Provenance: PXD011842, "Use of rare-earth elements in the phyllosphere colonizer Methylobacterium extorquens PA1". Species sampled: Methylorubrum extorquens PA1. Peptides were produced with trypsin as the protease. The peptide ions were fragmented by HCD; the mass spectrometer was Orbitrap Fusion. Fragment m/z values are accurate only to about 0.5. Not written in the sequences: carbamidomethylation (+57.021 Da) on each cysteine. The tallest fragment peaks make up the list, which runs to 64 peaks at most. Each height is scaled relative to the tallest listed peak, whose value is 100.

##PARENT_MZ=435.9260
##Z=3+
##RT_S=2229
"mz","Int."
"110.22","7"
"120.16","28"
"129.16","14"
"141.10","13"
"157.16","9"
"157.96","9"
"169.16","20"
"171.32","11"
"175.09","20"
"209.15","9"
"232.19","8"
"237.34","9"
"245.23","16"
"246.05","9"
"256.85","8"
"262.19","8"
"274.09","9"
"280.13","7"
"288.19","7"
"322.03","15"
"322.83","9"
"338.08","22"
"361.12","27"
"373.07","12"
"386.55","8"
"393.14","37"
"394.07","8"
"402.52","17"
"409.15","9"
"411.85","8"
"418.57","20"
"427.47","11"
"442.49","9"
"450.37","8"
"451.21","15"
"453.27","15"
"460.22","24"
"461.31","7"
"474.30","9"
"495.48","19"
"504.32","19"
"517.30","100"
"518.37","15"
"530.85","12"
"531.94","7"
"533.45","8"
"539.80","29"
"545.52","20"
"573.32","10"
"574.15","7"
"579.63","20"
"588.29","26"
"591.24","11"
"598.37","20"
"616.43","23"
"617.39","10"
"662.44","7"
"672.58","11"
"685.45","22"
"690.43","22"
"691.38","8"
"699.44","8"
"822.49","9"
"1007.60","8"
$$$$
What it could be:
1. LAHAPTVVGVVSR (confidence 0.99)
Theoretical neutral mass: 1304.7565 Da
Matched intensity: 39%
Bonds covered: 10 of 12
Observed mass: 1304.756 Da
Order not shown by the fragments: L1-H3
Peak labels:
517.30: y5
393.14: b4
361.12: y3
460.22: y4
616.43: y6
690.43: b7
175.09: y1
322.03: b3
518.37: y5 isotope
591.24: b6
617.39: y6 isotope
573.32: b6-H2O
409.15: y8²⁺
157.16: a2 or y1-H2O
691.38: b7 isotope
262.19: y2
394.07: b4 isotope
461.31: y4 isotope
110.22: imm(H)